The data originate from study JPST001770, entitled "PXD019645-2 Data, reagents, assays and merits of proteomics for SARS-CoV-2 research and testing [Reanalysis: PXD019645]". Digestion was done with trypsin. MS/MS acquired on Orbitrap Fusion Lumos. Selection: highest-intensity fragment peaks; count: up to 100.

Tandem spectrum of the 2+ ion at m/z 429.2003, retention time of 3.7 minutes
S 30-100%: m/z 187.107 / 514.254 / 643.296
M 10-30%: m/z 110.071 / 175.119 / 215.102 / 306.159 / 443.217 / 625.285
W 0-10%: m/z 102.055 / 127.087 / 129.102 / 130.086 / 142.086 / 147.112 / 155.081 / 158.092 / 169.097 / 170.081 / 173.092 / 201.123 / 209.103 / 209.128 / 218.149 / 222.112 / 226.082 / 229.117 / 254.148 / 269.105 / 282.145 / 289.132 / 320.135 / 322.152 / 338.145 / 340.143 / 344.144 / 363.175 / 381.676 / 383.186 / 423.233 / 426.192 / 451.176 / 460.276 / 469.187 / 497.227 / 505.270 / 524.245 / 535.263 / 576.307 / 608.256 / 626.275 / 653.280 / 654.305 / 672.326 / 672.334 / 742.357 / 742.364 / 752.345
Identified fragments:
175.119  y1
306.159  y2
443.217  y3
514.254  y4
643.296  y5
322.152  y5²⁺
742.364  y6
215.102  b2
344.144  b3
158.092  y1-NH3
289.132  y2-NH3
426.192  y3-NH3
497.227  y4-NH3
625.285  y5-H2O
626.275  y5-NH3
363.175  y6-NH3²⁺
187.107  a2
201.123  VE-CO internal
209.103  AH internal
229.117  VE internal
269.105  HM internal
320.135  EAH-H2O internal
338.145  EAH internal
340.143  AHM internal
469.187  EAHM internal
102.055  immonium E
110.071  immonium H
Putative peptide: DVEAHMR 99%
Molecular formula: C34H56N12O12S
Calculated monoisotopic mass: 856.3861 Da
Explained intensity: 84%
Backbone bonds with an ion: 6 of 6
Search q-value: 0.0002